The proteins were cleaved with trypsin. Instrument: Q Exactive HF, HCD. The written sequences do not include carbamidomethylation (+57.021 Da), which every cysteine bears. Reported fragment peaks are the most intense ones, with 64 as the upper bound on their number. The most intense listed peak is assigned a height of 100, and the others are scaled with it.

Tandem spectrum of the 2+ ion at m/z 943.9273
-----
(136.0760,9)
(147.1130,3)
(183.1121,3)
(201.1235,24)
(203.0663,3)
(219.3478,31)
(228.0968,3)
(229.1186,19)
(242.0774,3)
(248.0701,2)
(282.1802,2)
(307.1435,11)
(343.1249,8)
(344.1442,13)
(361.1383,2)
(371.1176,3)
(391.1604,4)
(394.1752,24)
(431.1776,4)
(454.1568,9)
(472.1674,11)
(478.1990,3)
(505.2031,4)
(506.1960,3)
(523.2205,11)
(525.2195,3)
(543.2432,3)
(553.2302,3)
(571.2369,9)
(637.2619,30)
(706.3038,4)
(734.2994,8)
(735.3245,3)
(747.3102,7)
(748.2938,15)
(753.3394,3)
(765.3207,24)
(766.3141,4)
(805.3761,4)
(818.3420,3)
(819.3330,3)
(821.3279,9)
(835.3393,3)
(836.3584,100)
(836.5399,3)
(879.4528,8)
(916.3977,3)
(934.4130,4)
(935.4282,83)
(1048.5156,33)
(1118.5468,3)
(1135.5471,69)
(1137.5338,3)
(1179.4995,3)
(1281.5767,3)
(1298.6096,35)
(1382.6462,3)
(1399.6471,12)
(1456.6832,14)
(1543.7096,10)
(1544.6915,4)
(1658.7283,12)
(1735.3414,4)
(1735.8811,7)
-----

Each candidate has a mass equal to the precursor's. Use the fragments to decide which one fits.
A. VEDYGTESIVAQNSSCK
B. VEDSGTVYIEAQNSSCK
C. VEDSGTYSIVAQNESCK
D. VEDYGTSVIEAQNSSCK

VEDSGTYSIVAQNESCK (C). The number of matched b and y ions is 7 for A, 11 for B, 18 for C and 8 for D.

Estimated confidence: 0.99
Peak labels: 147.1130: y1, 307.1435: y2, 394.1752: y3, 523.2205: y4, 637.2619: y5, 765.3207: y6, 836.3584: y7, 935.4282: y8, 1048.5156: y9, 1135.5471: y10, 1298.6096: y11, 1399.6471: y12, 1456.6832: y13, 1543.7096: y14, 1658.7283: y15, 229.1186: b2, 344.1442: b3, 431.1776: b4, 505.2031: y4-H2O, 506.1960: y4-NH3, 747.3102: y6-H2O, 748.2938: y6-NH3, 818.3420: y7-H2O, 819.3330: y7-NH3, 1281.5767: y11-NH3, 571.2369: b6-H2O, 734.2994: b7-H2O, 821.3279: b8-H2O, 934.4130: b9-H2O, 201.1235: a2, 203.0663: DS internal, 248.0701: SC internal, 361.1383: DSGT internal, 136.0760: imm(Y)